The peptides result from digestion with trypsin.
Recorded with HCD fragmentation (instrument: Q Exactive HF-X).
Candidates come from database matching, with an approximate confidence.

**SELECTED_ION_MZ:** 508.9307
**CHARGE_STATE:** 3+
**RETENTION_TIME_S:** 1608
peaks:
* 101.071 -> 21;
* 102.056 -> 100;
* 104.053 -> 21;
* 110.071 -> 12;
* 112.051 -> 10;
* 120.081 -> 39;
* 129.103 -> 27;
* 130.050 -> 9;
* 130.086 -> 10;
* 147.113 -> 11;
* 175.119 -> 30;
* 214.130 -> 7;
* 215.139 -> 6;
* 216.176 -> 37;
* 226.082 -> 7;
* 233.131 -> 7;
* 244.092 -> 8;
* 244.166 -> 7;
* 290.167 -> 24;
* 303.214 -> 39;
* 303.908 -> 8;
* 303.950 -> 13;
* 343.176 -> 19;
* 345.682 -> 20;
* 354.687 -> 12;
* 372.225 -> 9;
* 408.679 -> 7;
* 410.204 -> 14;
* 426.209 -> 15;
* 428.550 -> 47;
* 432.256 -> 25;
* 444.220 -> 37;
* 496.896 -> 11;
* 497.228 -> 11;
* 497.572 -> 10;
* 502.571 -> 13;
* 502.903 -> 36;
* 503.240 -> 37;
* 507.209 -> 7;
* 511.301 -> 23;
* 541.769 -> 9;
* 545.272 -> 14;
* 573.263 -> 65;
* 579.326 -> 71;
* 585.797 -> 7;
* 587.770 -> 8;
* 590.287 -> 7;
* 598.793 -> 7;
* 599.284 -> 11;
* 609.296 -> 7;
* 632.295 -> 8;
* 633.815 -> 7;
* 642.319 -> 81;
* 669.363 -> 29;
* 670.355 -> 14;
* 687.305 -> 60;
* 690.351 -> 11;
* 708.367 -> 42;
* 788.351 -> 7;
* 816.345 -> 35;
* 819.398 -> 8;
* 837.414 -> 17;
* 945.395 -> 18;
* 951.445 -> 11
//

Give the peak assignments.
Imm-E = 102.056; Imm-F = 120.081; y1 = 175.119; y2-H2O = 214.130; b2 = 215.139; y5 2+ = 290.167; y6-H2O 2+ = 345.682; y6 2+ = 354.687; y4 = 432.256; y5 = 579.326; y10 2+ = 599.284; y6-H2O = 690.351; y6 = 708.367

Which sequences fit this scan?
* LTLSEIC[Carbamidomethyl]EFISGR - 98%

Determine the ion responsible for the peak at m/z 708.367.
Peak at m/z 708.367, assigned y6: the last 6 residues (EFISGR), charge 1+.